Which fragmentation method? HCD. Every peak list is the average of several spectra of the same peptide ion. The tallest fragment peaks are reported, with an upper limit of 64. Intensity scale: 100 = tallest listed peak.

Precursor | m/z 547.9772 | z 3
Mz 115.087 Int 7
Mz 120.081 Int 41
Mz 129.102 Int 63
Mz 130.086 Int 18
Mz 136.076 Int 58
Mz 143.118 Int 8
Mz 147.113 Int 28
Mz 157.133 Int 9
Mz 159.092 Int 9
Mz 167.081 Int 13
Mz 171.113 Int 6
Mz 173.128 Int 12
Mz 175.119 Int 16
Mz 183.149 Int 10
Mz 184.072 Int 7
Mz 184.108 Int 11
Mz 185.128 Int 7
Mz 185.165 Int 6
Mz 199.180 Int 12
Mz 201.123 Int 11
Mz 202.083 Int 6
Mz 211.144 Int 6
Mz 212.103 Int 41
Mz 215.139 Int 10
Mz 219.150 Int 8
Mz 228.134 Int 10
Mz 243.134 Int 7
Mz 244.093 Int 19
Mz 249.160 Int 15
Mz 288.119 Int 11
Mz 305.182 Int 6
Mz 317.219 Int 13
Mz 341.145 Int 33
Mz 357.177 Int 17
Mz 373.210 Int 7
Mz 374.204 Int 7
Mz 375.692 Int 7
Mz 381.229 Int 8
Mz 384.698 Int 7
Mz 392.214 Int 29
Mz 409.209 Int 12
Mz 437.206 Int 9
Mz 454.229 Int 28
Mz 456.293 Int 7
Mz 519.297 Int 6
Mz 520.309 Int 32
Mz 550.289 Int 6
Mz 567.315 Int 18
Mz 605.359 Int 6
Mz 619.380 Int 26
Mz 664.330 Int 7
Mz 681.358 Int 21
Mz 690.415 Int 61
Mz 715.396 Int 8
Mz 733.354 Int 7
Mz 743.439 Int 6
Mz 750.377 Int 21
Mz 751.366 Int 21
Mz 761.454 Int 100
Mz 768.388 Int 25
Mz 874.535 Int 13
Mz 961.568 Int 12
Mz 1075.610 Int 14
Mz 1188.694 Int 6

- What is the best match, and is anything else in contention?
  1) PNELLNSLAAVKSGTK (prob. 0.99)

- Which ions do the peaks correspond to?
  129.10 = y1-H2O | 130.09 = y1-NH3 | 143.12 = internal-AV-CO | 147.11 = y1 | 157.13 = internal-LA-CO | 171.11 = internal-AV | 173.13 = internal-SL-CO | 184.07 = internal-NS-H2O | 184.11 = a2 | 185.13 = internal-LA | 201.12 = internal-SL | 202.08 = internal-NS | 212.10 = b2 | 215.14 = internal-EL-CO | 228.13 = internal-LN | 243.13 = internal-EL | 244.09 = internal-NE | 305.18 = y3 | 341.15 = b3 | 357.18 = internal-NEL | 374.20 = y4-H2O | 381.23 = y8++ | 392.21 = y4 | 437.21 = b4-NH3 | 454.23 = b4 | 520.31 = y5 | 550.29 = b5-NH3 | 567.32 = b5 | 619.38 = y6 | 664.33 = b6-NH3 | 681.36 = b6 | 690.42 = y7 | 743.44 = y8-H2O | 750.38 = b7-H2O | 751.37 = b7-NH3 | 761.45 = y8 | 768.39 = b7 | 874.54 = y9 | 961.57 = y10 | 1075.61 = y11 | 1188.69 = y12

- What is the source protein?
  DNA-binding protein H-NS (hns, P0ACF8), residues 72 to 87.